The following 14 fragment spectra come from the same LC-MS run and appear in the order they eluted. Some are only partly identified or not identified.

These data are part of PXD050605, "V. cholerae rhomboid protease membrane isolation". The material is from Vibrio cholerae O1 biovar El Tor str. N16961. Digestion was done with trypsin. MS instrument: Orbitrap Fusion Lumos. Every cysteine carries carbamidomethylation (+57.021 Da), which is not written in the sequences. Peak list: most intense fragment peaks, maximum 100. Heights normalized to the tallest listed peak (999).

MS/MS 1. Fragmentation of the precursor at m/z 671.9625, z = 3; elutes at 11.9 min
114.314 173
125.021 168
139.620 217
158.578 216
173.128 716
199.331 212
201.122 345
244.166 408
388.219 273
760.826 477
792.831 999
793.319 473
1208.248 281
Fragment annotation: 173.128 [a2]; 201.122 [b2]; 244.166 [y2]; 388.219 [y4]; 760.826 [y14-64^2+]; 792.831 [y14^2+]
Interpretation: SLTQPM[+15.9949]HSHQTSCDGSPK (prob. 0.60)
Neutral mass: 2012.866 Da

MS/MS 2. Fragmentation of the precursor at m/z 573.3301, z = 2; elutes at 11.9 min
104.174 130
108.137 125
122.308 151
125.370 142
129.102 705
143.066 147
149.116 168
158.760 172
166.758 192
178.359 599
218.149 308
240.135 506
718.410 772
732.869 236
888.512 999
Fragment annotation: 129.102 [y1-18]; 218.149 [y2]; 240.135 [b2-18]; 718.410 [y7]; 888.512 [y9]
Interpretation: EKGIAVTQTAK (prob. 0.90)
Elemental formula: C49H88N14O17
Neutral mass: 1144.646 Da

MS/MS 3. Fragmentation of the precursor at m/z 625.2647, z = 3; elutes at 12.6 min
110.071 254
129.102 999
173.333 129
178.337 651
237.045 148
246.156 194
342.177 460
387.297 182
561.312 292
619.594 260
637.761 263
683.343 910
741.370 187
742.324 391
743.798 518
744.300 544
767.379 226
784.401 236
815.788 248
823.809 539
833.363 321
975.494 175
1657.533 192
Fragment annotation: 110.071 [imm(H)]; 246.156 [y2]; 619.594 [parent-17^3+]; 637.761 [y11^2+]; 743.798 [y13^2+]; 744.300 [y13^2+ 13C]; 823.809 [y14^2+]; 833.363 [y7]
Interpretation: KVCPDCSGHDEVDEAR (prob. 0.90)
Elemental formula: C73H116N24O30S2
Neutral mass: 1872.772 Da

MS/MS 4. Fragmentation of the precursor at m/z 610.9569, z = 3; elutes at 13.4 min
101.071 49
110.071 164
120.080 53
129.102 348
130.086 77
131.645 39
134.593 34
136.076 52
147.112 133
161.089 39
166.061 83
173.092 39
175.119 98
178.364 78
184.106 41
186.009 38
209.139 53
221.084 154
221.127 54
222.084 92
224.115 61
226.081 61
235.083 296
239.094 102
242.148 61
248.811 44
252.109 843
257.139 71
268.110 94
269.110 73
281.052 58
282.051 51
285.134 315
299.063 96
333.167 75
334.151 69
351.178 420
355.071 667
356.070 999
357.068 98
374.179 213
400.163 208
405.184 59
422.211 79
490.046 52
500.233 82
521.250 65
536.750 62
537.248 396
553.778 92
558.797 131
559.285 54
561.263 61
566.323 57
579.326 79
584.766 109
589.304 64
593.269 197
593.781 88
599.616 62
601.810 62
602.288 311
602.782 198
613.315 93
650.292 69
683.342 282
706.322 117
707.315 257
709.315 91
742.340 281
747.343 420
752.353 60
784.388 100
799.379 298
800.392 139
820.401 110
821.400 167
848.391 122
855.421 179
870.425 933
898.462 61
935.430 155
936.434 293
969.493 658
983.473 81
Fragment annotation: 101.071 [imm(Q)]; 175.119 [y1]; 374.179 [y6^2+]; 521.250 [y4]; 593.781 [y10-17^2+]; 602.288 [y10^2+]; 650.292 [y5]; 683.342 [y6-64]; 742.340 [b7]; 747.343 [y6]; 848.391 [y7]; 855.421 [b8]; 983.473 [b9]
Interpretation: KPEDGTNLQTPEQM[+15.9949]AR (prob. 0.90)
Elemental formula: C74H123N23O29S
Neutral mass: 1829.849 Da

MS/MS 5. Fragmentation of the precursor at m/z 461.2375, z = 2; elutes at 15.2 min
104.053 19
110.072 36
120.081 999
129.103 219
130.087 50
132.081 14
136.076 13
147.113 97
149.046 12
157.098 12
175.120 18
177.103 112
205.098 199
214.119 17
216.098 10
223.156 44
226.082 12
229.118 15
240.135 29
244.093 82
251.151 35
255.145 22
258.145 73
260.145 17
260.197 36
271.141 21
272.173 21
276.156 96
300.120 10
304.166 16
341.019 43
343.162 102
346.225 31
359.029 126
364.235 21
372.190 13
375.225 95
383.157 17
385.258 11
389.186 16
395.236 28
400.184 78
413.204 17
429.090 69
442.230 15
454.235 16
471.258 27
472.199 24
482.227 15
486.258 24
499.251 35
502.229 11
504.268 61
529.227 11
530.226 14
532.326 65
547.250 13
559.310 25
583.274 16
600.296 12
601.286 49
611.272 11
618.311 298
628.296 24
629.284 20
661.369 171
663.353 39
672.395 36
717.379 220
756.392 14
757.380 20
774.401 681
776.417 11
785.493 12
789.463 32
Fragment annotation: 120.081 [imm(F)]; 129.103 [y1-18]; 130.087 [y1-17]; 147.113 [y1]; 157.098 [GV internal]; 177.103 [a2]; 205.098 [b2]; 214.119 [VN internal]; 216.098 [NE-28 internal]; 226.082 [NE-18 internal]; 229.118 [EV internal]; 244.093 [NE internal]; 258.145 [y2-18]; 271.141 [GVN internal]; 276.156 [y2]; 304.166 [b3]; 343.162 [VNE internal]; 375.225 [y3]; 400.184 [GVNE internal]; 442.230 [VNEV internal]; 486.258 [y4-18]; 504.268 [y4]; 530.226 [b5-17]; 547.250 [b5]; 600.296 [y5-18]; 601.286 [y5-17]; 618.311 [y5]; 717.379 [y6]; 756.392 [y7-18]; 757.380 [y7-17]; 774.401 [y7]
Interpretation: FGVNEVEK (prob. 0.99)
Elemental formula: C41H64N10O14
Neutral mass: 920.460 Da
Probably mixed in: MKEFIPR (2+, m/z 460.76): 175.120 [y1]; 260.145 [b2]; 272.173 [y2]; 385.258 [y3]; 389.186 [b3]; 532.326 [y4]; 661.369 [y5]; 789.463 [y6]

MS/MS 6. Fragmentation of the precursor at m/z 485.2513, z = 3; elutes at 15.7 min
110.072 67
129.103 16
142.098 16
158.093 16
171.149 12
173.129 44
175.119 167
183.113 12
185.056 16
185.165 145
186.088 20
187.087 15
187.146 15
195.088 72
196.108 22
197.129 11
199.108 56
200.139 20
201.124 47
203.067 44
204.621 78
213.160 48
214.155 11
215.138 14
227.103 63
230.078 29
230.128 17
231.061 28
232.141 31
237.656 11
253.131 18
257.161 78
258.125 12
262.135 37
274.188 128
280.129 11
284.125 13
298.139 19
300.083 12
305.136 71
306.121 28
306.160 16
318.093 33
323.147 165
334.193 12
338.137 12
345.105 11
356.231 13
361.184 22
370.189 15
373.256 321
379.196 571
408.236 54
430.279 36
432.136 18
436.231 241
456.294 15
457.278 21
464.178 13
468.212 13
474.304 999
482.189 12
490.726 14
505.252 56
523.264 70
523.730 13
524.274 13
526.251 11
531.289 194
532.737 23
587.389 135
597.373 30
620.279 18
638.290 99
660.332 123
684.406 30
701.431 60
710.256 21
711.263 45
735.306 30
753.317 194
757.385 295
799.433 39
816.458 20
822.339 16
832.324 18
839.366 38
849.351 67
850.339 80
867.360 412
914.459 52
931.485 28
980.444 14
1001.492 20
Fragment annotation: 110.072 [imm(H)]; 158.093 [y1-17]; 173.129 [IS-28 internal]; 175.119 [y1]; 183.113 [IS-18 internal]; 185.056 [SD-18 internal]; 186.088 [GQ internal]; 187.146 [IT-28 internal]; 195.088 [b2]; 197.129 [IT-18 internal]; 201.124 [IS internal]; 203.067 [SD internal]; 215.138 [IT internal]; 230.078 [DN internal]; 231.061 [DD internal]; 237.656 [y4^2+]; 253.131 [b5-18^2+]; 257.161 [y2-17]; 262.135 [b5^2+]; 274.188 [y2]; 300.083 [SDD-18 internal]; 305.136 [b3-18]; 306.121 [b3-17]; 318.093 [SDD internal]; 323.147 [b3]; 345.105 [DDN internal]; 356.231 [y3-17]; 373.256 [y3]; 408.236 [a4]; 432.136 [SDDN internal]; 436.231 [b4]; 456.294 [y4-18]; 457.278 [y4-17]; 474.304 [y4]; 490.726 [b9^2+]; 505.252 [b5-18]; 523.264 [b5]; 532.737 [b10-17^2+]; 587.389 [y5]; 620.279 [b6-18]; 638.290 [b6]; 684.406 [y6-17]; 701.431 [y6]; 735.306 [b7-18]; 753.317 [b7]; 799.433 [y7-17]; 816.458 [y7]; 839.366 [a8]; 849.351 [b8-18]; 850.339 [b8-17]; 867.360 [b8]; 914.459 [y8-17]; 931.485 [y8]; 980.444 [b9]; 1001.492 [y9-17]
Interpretation: HGQISDDNITVVR (prob. 0.99)
Elemental formula: C60H100N20O22
Neutral mass: 1452.732 Da
Probably mixed in: LVPEGIEGR (2+, m/z 485.27): 213.160 [b2]; 232.141 [y2]; 361.184 [y3]; 531.289 [y5]; 660.332 [y6]; 757.385 [y7]

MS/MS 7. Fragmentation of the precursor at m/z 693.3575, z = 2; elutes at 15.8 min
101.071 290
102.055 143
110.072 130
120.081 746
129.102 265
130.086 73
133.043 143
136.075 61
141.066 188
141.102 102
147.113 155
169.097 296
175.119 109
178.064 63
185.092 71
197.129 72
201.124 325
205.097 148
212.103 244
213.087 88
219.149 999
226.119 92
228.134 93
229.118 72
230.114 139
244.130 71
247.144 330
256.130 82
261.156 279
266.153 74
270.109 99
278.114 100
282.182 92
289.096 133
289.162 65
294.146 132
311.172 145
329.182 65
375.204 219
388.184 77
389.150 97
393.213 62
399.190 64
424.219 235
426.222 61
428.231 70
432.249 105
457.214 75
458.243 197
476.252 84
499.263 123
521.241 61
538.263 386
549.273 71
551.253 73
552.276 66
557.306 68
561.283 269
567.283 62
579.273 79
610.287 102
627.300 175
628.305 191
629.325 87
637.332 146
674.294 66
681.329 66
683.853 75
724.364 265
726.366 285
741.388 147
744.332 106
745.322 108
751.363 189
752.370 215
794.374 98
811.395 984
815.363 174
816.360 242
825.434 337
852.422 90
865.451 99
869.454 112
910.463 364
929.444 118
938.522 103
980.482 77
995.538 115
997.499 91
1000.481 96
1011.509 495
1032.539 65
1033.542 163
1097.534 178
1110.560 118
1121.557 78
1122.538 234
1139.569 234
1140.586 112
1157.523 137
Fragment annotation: 101.071 [imm(Q)]; 120.081 [imm(F)]; 129.102 [y1-18]; 130.086 [y1-17]; 136.075 [imm(Y)]; 147.113 [y1]; 201.124 [TV internal]; 212.103 [QT-18 internal]; 219.149 [a2]; 228.134 [VQ internal]; 230.114 [QT internal]; 244.130 [y2-17]; 247.144 [b2]; 261.156 [y2]; 278.114 [NY internal]; 311.172 [VQT-18 internal]; 329.182 [VQT internal]; 375.204 [b3]; 388.184 [SSVN internal]; 424.219 [y3]; 458.243 [b4-18]; 476.252 [b4]; 521.241 [y4-17]; 538.263 [y4]; 557.306 [b5-18]; 561.283 [y10-18^2+]; 637.332 [y5]; 724.364 [y6]; 794.374 [y7-17]; 811.395 [y7]; 910.463 [y8]; 1011.509 [y9]; 1121.557 [y10-18]; 1122.538 [y10-17]; 1139.569 [y10]
Interpretation: FVQTVSSVNYNK (prob. 0.99)
Elemental formula: C62H96N16O20
Neutral mass: 1384.700 Da
Probably mixed in: DICQQIEAGSHK (2+, m/z 693.33): 229.118 [b2]; 389.150 [b3]; 499.263 [y5]; 628.305 [y6]; 741.388 [y7]; 869.454 [y8]

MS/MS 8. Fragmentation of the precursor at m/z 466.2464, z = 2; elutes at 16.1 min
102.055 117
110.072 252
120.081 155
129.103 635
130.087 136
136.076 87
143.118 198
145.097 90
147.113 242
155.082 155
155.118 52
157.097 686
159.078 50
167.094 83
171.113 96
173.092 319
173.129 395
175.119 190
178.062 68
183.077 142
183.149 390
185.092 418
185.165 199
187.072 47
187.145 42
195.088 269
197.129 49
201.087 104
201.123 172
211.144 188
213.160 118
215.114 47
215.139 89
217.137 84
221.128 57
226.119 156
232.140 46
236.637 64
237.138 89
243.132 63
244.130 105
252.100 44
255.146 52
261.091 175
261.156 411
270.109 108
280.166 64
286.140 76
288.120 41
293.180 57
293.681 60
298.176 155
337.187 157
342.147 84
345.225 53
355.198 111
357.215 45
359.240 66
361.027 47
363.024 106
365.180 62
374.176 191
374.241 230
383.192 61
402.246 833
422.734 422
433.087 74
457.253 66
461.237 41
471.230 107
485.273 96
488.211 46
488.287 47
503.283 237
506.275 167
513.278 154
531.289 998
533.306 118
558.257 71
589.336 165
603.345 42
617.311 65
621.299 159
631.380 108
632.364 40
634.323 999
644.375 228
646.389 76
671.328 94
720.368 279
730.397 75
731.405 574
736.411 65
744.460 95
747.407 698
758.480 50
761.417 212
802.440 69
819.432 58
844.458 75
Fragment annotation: 102.055 [imm(E)]; 129.103 [y1-18]; 130.087 [y1-17]; 147.113 [y1]; 157.097 [a2]; 185.092 [b2]; 244.130 [y2-17]; 261.156 [y2]; 280.166 [b3-18]; 298.176 [b3]; 357.215 [y3-17]; 374.176 [IME internal]; 374.241 [y3]; 422.734 [y7^2+]; 471.230 [PIME internal]; 485.273 [y4-18]; 503.283 [y4]; 558.257 [b5]; 634.323 [y5]; 747.407 [y6]; 844.458 [y7]
Interpretation: SPIMEINK (prob. 0.90)
Elemental formula: C40H70N10O13S
Neutral mass: 930.478 Da
Probably mixed in: IVVDAYPR (2+, m/z 466.76): 175.119 [y1]; 213.160 [b2]; 506.275 [y4]; 621.299 [y5]; 720.368 [y6]; 819.432 [y7]

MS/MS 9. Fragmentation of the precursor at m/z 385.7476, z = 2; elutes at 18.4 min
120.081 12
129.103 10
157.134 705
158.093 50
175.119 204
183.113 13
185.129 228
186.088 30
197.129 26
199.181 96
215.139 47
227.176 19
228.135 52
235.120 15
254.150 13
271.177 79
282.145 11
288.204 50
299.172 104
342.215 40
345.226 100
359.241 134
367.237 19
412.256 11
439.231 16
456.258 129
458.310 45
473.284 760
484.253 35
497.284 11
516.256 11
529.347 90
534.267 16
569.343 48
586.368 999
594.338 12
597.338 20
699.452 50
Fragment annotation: 157.134 [a2]; 158.093 [y1-17]; 175.119 [y1]; 185.129 [b2]; 186.088 [NA internal]; 199.181 [LI-28 internal]; 227.176 [LI internal]; 228.135 [IN internal]; 271.177 [y2-17]; 288.204 [y2]; 299.172 [INA internal]; 342.215 [y3-17]; 359.241 [y3]; 412.256 [b4]; 456.258 [y4-17]; 473.284 [y4]; 569.343 [y5-17]; 586.368 [y5]; 699.452 [y6]
Interpretation: ALINALR (prob. 0.99)
Elemental formula: C34H63N11O9
Neutral mass: 769.481 Da

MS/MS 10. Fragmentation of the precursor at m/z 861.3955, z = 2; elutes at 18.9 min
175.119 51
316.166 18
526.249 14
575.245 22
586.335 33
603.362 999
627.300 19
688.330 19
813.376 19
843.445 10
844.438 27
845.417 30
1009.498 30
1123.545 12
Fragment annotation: 526.249 [y4]; 627.300 [y5]; 813.376 [y6]; 1009.498 [y8]; 1123.545 [y9]
Interpretation: ANNNGQNPVWTSYEK (prob. 0.90)
Elemental formula: C74H108N22O26
Neutral mass: 1720.776 Da

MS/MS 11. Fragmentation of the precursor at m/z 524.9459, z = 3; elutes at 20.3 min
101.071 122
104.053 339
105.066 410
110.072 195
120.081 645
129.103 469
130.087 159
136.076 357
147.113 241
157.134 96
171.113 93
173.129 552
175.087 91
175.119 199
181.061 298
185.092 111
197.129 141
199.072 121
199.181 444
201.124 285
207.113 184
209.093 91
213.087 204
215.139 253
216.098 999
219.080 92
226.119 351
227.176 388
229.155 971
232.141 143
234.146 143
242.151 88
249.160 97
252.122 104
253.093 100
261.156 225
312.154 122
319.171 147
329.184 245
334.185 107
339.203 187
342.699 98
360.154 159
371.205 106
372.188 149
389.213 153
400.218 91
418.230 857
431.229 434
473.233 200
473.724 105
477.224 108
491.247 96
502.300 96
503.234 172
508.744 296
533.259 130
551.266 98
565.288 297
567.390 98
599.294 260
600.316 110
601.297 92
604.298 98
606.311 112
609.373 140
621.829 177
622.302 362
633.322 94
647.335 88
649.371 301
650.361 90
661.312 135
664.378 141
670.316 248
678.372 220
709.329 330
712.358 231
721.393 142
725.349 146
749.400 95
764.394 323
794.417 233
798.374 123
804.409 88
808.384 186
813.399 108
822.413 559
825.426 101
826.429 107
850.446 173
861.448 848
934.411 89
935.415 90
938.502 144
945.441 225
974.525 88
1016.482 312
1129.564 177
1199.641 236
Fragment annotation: 101.071 [imm(Q)]; 104.053 [imm(M)]; 120.081 [imm(F)]; 129.103 [y1-18]; 130.087 [y1-17]; 147.113 [y1]; 261.156 [y2]; 339.203 [PQL internal]; 360.154 [PDF internal]; 371.205 [y3-18]; 372.188 [y3-17]; 389.213 [y3]; 431.229 [y7^2+]; 502.300 [y4]; 599.294 [b5]; 600.316 [y10^2+]; 601.297 [PDFIQ internal]; 649.371 [y5]; 664.378 [y11^2+]; 721.393 [y12^2+]; 764.394 [y6]; 861.448 [y7]; 974.525 [y8]; 1199.641 [y10]
Interpretation: MNKPQLPDFIQNK (prob. 0.99)
Elemental formula: C70H113N19O20S
Neutral mass: 1571.816 Da

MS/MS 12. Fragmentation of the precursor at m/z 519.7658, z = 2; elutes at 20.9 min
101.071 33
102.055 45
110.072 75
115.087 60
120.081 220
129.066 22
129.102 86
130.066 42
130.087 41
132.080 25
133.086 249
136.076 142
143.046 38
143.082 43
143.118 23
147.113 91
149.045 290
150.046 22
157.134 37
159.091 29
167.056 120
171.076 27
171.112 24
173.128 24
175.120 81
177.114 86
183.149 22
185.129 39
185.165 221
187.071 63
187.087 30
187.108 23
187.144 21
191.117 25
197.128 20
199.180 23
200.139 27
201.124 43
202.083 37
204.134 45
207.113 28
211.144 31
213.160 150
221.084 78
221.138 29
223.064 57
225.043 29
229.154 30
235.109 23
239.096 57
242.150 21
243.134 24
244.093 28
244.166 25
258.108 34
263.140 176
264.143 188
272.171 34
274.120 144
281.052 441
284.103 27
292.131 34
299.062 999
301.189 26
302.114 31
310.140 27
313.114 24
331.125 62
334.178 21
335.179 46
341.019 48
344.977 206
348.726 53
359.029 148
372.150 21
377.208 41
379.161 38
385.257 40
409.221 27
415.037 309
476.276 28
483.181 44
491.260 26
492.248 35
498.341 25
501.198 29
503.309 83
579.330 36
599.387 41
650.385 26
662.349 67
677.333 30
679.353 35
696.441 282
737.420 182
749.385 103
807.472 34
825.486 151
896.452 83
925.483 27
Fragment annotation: 102.055 [imm(E)]; 115.087 [a2]; 120.081 [imm(F)]; 129.102 [y1-18]; 130.087 [y1-17]; 143.082 [b2]; 147.113 [y1]; 159.091 [imm(W)]; 377.208 [y3]; 476.276 [y4]; 662.349 [y5]; 749.385 [y6]; 896.452 [y7]
Interpretation: AAFSWVTEK (prob. 0.90)
Elemental formula: C49H71N11O14
Neutral mass: 1037.517 Da

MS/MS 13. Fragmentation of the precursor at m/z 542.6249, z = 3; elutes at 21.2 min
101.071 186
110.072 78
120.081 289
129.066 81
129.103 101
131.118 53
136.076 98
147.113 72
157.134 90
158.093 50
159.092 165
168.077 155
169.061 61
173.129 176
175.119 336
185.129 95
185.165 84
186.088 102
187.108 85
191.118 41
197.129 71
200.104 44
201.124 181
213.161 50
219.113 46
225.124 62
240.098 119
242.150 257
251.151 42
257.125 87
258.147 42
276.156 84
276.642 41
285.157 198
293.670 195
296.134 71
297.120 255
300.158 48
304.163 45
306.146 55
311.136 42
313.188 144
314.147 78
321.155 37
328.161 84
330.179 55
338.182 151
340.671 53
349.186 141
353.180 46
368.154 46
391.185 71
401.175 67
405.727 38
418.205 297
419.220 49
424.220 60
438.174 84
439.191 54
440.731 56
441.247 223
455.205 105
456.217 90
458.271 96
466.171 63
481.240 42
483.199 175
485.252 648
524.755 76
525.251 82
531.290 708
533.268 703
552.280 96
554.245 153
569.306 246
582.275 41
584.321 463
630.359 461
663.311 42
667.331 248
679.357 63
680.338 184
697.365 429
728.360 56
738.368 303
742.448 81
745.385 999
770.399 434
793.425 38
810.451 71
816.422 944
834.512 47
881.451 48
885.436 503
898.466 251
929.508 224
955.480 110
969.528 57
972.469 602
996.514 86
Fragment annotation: 101.071 [imm(Q)]; 157.134 [LA-28 internal]; 158.093 [y1-17]; 175.119 [y1]; 185.129 [LA internal]; 185.165 [VI-28 internal]; 200.104 [QA internal]; 213.161 [VI internal]; 225.124 [b2-17]; 242.150 [b2]; 257.125 [QQ internal]; 300.158 [LAD internal]; 304.163 [y2]; 313.188 [b3]; 328.161 [QAQ internal]; 401.175 [y3-17]; 418.205 [y3]; 424.220 [b4-17]; 441.247 [b4]; 531.290 [y4]; 552.280 [b5-17]; 569.306 [b5]; 630.359 [y5]; 679.357 [b6-18]; 680.338 [b6-17]; 697.365 [b6]; 728.360 [y6-17]; 745.385 [y6]; 793.425 [b7-17]; 810.451 [b7]; 816.422 [y7]; 929.508 [y8]; 996.514 [b9]
Interpretation: LQAQQQLADVINER (prob. 0.99)
Elemental formula: C68H116N22O24
Neutral mass: 1624.853 Da

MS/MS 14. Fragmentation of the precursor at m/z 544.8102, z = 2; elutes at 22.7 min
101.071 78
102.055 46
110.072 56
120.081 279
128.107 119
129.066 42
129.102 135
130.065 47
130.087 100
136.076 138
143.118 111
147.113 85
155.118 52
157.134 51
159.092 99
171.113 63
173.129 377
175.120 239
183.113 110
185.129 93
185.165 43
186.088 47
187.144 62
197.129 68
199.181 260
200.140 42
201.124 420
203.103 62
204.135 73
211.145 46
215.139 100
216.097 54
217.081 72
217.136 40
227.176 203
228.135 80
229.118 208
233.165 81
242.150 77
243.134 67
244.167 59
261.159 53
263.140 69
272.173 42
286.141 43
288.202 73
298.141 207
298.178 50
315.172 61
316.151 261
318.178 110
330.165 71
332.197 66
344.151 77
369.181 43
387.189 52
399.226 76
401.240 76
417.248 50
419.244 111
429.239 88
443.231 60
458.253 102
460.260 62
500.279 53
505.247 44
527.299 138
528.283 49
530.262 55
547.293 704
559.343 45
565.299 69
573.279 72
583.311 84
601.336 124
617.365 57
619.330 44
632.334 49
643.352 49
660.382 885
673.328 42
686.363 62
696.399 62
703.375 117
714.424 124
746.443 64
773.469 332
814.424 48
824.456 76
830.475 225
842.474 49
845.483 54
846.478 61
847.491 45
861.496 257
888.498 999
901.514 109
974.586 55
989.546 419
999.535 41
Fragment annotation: 101.071 [imm(Q)]; 173.129 [a2]; 175.120 [y1]; 183.113 [b2-18]; 199.181 [IL-28 internal]; 201.124 [b2]; 217.081 [TD internal]; 227.176 [IL internal]; 229.118 [DI internal]; 242.150 [LQ internal]; 288.202 [y2]; 298.141 [b3-18]; 316.151 [b3]; 330.165 [TDI internal]; 401.240 [a4]; 419.244 [y3]; 429.239 [b4]; 547.293 [y4]; 643.352 [y5-17]; 660.382 [y5]; 773.469 [y6]; 888.498 [y7]; 989.546 [y8]
Interpretation: VTDILQMIR (prob. 0.99)
Elemental formula: C47H85N13O14S
Neutral mass: 1087.606 Da